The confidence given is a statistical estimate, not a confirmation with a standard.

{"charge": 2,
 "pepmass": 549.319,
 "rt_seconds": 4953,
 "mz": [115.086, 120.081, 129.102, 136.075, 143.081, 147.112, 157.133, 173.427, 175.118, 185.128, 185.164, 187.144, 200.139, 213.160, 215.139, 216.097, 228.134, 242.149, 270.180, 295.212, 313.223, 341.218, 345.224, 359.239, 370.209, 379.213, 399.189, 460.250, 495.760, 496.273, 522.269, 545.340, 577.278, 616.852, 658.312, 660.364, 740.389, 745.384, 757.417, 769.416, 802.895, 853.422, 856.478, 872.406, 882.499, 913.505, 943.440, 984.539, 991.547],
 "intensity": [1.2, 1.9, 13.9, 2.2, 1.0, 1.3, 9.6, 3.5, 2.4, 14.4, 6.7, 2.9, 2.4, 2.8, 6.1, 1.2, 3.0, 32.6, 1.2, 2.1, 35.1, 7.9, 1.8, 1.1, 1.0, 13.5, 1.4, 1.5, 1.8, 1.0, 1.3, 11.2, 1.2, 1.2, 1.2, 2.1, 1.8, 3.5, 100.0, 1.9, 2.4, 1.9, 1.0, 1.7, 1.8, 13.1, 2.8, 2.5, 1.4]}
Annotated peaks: 175.118 (y1); 359.239 (y3); 545.340 (y5); 660.364 (y6); 757.417 (y7); 379.213 (y7(2+)); 856.478 (y8); 913.505 (y9); 984.539 (y10); 185.128 (b2); 242.149 (b3); 341.218 (b4); 740.389 (y7-NH3); 370.209 (y7-H2O(2+)); 157.133 (a2); 313.223 (a4); 185.164 (internal VI-CO); 213.160 (internal VI); 228.134 (internal AGV); 399.189 (internal VPDS)
Candidates:
#1 LAGVPDSVIAR	99%
Modifications: none; Theoretical neutral mass: 1096.6241 Da; Matched intensity: 79%; Cleavages seen: 8 of 10; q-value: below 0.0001; Order taken from the database: S7-V8, I9-A10

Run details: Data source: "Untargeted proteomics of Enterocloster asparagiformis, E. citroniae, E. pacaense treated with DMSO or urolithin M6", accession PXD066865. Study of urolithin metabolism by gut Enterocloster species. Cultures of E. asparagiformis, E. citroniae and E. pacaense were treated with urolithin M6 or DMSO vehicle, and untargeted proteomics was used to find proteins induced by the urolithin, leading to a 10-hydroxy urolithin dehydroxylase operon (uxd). Sample conditions: material: cell lysate; treatment: vehicle (DMSO); time: 4 h. Protein digestion was performed with trypsin. Data were collected on Orbitrap Fusion.